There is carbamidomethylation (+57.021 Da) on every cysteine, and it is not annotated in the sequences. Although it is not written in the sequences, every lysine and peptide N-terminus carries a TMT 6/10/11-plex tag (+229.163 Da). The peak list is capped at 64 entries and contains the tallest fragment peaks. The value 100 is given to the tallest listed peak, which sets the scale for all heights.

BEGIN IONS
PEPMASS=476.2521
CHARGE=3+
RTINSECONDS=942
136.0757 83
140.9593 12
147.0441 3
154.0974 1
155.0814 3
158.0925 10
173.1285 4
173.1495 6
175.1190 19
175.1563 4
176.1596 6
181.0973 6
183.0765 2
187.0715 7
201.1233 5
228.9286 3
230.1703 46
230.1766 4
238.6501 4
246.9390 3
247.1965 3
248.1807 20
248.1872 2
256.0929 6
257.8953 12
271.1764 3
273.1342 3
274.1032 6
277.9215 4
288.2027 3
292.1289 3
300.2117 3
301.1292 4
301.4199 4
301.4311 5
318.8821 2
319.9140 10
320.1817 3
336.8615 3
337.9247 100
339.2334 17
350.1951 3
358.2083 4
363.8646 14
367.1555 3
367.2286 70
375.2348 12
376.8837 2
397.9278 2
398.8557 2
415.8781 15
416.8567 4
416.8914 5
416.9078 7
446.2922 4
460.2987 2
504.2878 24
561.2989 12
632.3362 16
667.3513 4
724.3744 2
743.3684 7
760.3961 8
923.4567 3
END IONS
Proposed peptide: HHYQAGESLR (99%)
Elemental formula: C59[13C]4H96N19[15N]O18 | Mass error: +2.0 ppm | Share of listed intensity explained: 56% | Cleavages seen: 8 of 9 | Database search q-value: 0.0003 | Source protein: Seizure 6-like protein 2 (Sez6l2, Q4V9Z5) | Location: 787-796 | Taxon: Mus musculus
Peak annotations: Y immonium 136.0757 | y1-NH3 158.0925 | internal SL-CO 173.1285 | y1 175.1190 | internal GE 187.0715 | internal SL 201.1233 | cleaved tag 230.1703 | internal GES-H2O 256.0929 | y2-NH3 271.1764 | internal HY-CO 273.1342 | internal GES 274.1032 | y2 288.2027 | internal YQ 292.1289 | internal HY 301.1292 | a1 339.2334 | y3-NH3 358.2083 | b1 367.2286 | y3 375.2348 | b2 504.2878 | y5 561.2989 | y6 632.3362 | b3 667.3513 | y7-NH3 743.3684 | y7 760.3961

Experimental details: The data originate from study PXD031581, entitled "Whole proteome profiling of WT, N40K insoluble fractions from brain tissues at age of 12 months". Species of origin: Mus musculus. Recorded for this sample: run type: fraction series; material: hippocampus; time: 12 months of age; extract: RIPA-insoluble fraction (8 M urea, 2% SDS); tmt mix: wild type and N40K transgenic; fraction: 29. Proteins were subjected to digestion with trypsin. Spectra were acquired by HCD fragmentation; the instrument was Q Exactive HF.